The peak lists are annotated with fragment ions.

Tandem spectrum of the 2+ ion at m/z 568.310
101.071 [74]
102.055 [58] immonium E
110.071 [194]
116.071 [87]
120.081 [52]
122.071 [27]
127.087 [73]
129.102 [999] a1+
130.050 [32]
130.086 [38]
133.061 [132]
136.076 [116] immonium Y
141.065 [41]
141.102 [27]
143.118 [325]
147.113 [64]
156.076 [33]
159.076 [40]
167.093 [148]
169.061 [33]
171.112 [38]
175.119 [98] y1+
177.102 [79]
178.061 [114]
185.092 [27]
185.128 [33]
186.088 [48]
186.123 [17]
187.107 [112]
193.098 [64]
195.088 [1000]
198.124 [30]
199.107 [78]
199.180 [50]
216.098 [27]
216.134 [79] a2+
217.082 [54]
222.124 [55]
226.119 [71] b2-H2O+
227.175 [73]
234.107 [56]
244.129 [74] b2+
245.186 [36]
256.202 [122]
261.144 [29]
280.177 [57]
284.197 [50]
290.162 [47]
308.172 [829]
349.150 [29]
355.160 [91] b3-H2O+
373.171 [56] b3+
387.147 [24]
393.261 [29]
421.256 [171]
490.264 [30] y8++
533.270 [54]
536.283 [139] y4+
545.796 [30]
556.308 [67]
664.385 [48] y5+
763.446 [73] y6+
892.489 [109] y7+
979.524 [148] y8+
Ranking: {"(cam)-VSEVKPTYR": "moderate"}

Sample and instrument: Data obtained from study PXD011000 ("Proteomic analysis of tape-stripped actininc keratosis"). The material is from Homo sapiens. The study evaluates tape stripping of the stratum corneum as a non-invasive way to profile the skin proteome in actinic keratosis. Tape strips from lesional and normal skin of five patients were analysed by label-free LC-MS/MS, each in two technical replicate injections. Recorded for this sample: material: skin stratum corneum (tape strip); clinical group: actinic keratosis lesion. The peptides come from proteins digested with trypsin. Spectra were recorded on Q Exactive using HCD fragmentation.